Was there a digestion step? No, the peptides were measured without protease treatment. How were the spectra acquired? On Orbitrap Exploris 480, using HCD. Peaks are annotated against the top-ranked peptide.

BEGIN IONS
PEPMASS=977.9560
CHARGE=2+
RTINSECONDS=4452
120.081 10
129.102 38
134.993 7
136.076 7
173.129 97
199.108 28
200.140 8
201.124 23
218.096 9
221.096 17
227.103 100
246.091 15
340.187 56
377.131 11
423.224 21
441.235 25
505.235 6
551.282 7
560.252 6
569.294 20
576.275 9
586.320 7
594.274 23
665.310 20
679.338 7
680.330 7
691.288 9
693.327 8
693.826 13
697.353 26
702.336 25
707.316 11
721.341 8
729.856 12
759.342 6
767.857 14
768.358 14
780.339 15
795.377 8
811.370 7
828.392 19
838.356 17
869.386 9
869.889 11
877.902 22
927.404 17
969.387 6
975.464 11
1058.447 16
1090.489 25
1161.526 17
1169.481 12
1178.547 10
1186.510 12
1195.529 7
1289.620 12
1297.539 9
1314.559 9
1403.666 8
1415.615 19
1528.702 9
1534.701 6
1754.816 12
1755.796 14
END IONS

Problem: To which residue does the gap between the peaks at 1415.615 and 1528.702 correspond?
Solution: A difference of 113.087 is observed; it matches leucine or isoleucine (L/I), residue mass 113.084.

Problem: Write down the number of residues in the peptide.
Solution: The peptide is 17 residues long.

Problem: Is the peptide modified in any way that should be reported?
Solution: Modifications to report: none.

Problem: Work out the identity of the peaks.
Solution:
  120.08 immonium F
  173.13 a2
  201.12 b2
  221.10 y2
  340.19 internal-PEL
  377.13 internal-NMM
  441.24 internal-PELT
  569.29 internal-PELTQ
  594.27 y5
  665.31 y6
  697.35 internal-PELTQQ
  780.34 y7
  869.39 y15-NH3^2+
  869.89 y15-NH3^2+ iso1
  877.90 y15^2+
  927.40 y8
  1058.45 y9
  1169.48 y10-NH3
  1186.51 y10
  1297.54 y11-NH3
  1314.56 y11
  1415.62 y12
  1528.70 y13
  1754.82 y15

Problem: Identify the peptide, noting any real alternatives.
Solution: TVPELTQQMFDAKNMMA - confident

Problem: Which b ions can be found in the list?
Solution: b2.

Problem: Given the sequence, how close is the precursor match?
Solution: From the calculated m/z, 977.9572, an error of -1.2 ppm follows.

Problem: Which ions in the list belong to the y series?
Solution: y2, y5, y6, y7, y8, y9, y10, y11, y12, y13 and y15.